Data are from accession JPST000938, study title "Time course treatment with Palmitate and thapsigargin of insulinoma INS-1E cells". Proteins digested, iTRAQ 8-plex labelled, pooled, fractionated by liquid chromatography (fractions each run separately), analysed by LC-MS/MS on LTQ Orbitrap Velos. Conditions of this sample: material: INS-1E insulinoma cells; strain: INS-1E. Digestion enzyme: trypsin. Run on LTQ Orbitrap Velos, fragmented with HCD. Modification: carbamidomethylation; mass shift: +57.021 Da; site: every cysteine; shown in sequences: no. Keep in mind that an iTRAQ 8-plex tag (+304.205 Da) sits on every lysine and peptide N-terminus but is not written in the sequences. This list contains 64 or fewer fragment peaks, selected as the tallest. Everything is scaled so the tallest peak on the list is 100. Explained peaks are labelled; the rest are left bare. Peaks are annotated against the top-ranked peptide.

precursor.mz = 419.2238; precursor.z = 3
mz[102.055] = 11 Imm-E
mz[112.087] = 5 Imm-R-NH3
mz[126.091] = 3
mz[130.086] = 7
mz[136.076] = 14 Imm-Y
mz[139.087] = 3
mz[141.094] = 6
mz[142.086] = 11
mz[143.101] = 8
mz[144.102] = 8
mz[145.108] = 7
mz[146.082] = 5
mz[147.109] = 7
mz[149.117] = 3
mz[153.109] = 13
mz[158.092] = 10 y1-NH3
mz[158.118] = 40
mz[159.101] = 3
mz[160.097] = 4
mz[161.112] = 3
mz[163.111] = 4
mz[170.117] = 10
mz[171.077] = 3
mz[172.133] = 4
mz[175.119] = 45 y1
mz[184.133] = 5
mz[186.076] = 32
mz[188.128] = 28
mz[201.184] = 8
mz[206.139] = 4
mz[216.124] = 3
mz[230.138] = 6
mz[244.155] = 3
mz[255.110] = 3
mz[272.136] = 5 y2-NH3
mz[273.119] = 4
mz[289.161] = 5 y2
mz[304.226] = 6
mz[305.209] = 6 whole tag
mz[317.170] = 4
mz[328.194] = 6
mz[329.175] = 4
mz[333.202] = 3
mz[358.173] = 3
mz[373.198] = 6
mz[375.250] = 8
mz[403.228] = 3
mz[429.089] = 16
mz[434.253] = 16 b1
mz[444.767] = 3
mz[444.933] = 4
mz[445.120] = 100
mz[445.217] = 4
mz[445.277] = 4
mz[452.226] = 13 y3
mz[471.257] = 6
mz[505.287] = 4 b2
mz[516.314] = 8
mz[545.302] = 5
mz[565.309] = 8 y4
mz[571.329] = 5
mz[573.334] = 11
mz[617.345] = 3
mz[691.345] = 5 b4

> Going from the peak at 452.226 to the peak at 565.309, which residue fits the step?
Gap: 113.083 | Match: leucine or isoleucine (L/I) | Residue mass: 113.084

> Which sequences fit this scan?
EAGELYNR
Match probability: 99%
Other contenders: none